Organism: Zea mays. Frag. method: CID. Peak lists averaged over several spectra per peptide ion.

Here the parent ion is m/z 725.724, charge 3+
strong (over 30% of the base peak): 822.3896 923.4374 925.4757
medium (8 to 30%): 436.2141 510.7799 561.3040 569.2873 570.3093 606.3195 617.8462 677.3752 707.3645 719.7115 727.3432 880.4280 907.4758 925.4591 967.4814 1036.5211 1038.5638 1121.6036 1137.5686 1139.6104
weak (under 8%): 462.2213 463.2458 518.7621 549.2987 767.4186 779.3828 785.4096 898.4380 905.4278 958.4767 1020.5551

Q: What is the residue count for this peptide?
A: 21 residues long.

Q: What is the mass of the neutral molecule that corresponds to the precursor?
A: Subtract 1.00728 from the m/z and multiply the result by 3: 2174.150 Da.

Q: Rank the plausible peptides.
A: {"IKPDLEAGTITITDTGIGMTK": "99%"}

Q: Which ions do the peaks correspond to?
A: y4 at 436.2141, y5 at 549.2987, y6 at 606.3195, y7 at 707.3645, y8 at 822.3896, y9 at 923.4374, y9²⁺ at 462.2213, y10 at 1036.5211, y10²⁺ at 518.7621, y11 at 1137.5686, y11²⁺ at 569.2873, y19²⁺ at 967.4814, b7 at 767.4186, b9 at 925.4757, b9²⁺ at 463.2458, b10 at 1038.5638, b11 at 1139.6104, b11²⁺ at 570.3093, b13²⁺ at 677.3752, b15²⁺ at 785.4096, y9-H2O at 905.4278, y19-H2O²⁺ at 958.4767, b9-H2O at 907.4758, b10-H2O at 1020.5551, b10-H2O²⁺ at 510.7799, b11-H2O at 1121.6036, b11-H2O²⁺ at 561.3040, b12-H2O²⁺ at 617.8462, parent-H2O³⁺ at 719.7115

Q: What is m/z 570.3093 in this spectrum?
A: The peak at m/z 570.3093 is assigned to b11²⁺, which represents the first 11 residues (IKPDLEAGTIT), charge 2+.

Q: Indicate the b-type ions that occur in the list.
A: b7, b9, b10, b11, b13 and b15.

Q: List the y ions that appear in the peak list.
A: y4, y5, y6, y7, y8, y9, y10, y11 and y19.